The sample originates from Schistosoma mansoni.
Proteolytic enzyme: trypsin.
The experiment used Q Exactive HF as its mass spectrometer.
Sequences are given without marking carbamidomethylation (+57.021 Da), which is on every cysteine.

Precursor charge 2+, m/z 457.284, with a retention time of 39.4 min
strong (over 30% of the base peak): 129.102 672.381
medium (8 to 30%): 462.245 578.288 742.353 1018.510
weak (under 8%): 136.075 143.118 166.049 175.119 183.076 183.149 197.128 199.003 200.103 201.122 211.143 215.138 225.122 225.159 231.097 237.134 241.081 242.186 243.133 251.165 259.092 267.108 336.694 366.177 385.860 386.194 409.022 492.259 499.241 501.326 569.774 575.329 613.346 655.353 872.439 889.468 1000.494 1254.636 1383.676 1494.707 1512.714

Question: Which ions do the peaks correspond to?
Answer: 175.119 [y1+]; 183.149 [internal PL-CO]; 211.143 [internal PL]; 225.159 [b2-NH3+]; 242.186 [b2+]; 336.694 [y5++]; 462.245 [y3+]; 575.329 [y4+]; 655.353 [y5-NH3+]; 672.381 [y5+]

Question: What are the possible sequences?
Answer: LKPLWTR (prob. 85%)
Probably co-isolated: AQLEEVHEQMEGLRR, charge 4, m/z 456.98; its peaks: 200.103 [b2+]; 501.326 [y4+]; 889.468 [y7+]; 1018.510 [y8+]; 1254.636 [y10+]; 1383.676 [y11+]; 1512.714 [y12+]